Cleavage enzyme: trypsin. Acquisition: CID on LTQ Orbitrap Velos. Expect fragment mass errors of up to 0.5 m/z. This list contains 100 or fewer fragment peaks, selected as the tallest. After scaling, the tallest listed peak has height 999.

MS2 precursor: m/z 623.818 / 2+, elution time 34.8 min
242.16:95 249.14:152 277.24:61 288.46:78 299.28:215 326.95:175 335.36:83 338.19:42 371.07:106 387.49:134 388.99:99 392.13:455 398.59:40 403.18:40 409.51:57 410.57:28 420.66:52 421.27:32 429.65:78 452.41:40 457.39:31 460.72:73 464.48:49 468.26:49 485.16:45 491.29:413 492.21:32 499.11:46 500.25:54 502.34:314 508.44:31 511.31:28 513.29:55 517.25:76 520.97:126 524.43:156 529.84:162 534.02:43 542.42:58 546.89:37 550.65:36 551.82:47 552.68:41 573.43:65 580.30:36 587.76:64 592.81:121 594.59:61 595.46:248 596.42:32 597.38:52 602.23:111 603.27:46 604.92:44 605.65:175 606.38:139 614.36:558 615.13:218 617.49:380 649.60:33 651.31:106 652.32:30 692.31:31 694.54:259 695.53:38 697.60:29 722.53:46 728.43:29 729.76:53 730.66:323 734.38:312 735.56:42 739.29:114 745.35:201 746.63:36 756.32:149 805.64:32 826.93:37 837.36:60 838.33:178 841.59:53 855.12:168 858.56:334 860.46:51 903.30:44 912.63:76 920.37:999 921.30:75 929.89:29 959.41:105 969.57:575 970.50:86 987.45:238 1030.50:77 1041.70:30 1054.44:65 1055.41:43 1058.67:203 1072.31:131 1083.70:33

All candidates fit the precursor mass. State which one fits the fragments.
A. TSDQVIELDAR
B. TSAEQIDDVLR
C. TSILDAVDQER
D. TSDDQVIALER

B
b and y ions matched in the spectrum: 5 for A, 17 for B, 5 for C and 5 for D.

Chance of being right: 0.99
Ion assignments:
242.16 → b3-H2O+
288.46 → y2+
371.07 → b4-H2O+
387.49 → y3+
500.25 → b5-NH3+
502.34 → y4+
517.25 → b5+
529.84 → y9++
614.36 → parent-H2O++
617.49 → y5+
728.43 → b7-NH3+
730.66 → y6+
745.35 → b7+
858.56 → y7+
860.46 → b8+
959.41 → b9+
987.45 → y8+
1058.67 → y9+